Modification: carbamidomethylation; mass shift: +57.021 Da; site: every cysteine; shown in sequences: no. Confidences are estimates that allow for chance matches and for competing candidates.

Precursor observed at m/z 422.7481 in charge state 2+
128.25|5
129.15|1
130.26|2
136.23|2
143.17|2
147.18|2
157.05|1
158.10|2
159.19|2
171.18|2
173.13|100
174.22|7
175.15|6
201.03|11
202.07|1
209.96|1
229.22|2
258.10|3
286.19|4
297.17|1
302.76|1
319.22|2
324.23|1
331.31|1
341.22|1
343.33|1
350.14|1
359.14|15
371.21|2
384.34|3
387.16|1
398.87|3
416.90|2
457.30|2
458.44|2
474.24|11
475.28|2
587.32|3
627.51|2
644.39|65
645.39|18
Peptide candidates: {"SIGLDLAR": "98%"}
Modifications: none
Formula: C36H65N11O12
Monoisotopic mass: 843.4814 Da
Precursor mass error: +0.3 ppm
Explained intensity: 77%
Bond coverage: 4 of 7
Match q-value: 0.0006
Observed mass: 843.482 Da
Peaks accounted for:
a2	173.13
b2	201.03
b3	258.10
y3	359.14
b4	371.21
y4	474.24
y4 iso1	475.28
y5	587.32
y6	644.39
y6 iso1	645.39

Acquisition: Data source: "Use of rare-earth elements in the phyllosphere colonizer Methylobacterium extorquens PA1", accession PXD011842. The sample was obtained from Methylorubrum extorquens PA1. The sample: strain: PA1; material: bacterial cells. The protease here was trypsin. The fragmentation method was HCD, and the measurements were made on Orbitrap Fusion. Fragment m/z values are accurate only to about 0.5.